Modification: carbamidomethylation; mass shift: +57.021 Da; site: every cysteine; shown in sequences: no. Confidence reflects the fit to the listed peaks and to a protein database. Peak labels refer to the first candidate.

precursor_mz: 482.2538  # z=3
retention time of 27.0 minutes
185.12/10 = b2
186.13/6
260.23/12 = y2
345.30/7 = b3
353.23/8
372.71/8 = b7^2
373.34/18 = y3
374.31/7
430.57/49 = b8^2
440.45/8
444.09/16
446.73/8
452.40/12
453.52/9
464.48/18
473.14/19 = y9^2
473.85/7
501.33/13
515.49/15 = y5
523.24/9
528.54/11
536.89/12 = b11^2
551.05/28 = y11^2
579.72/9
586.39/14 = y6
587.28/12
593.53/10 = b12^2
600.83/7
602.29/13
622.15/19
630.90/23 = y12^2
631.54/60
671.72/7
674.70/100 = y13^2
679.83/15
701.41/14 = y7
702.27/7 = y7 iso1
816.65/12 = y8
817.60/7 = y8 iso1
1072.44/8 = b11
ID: PSCVGKDDAAAILK
Match confidence: near certain
Modifications: only the fixed ones
Formula: C61H105N17O21S
Calculated mass: 1443.7392 Da
Error: +0.3 ppm
Explained intensity: 58%
Bonds covered: 10 of 13
Precursor neutral mass: 1443.740 Da
Residues the ladder does not order: V4-G5, L13-K14

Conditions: The specimen is from Verticillium longisporum. Recorded for this sample: strain: Vl43; material: culture supernatant (exoproteome); medium: simulated xylem medium; time: 4 days in test medium after 4 days pre-culture. The proteins were cleaved with trypsin. These are CID spectra acquired on LTQ Orbitrap Velos. Expect fragment mass errors of up to 0.5 m/z.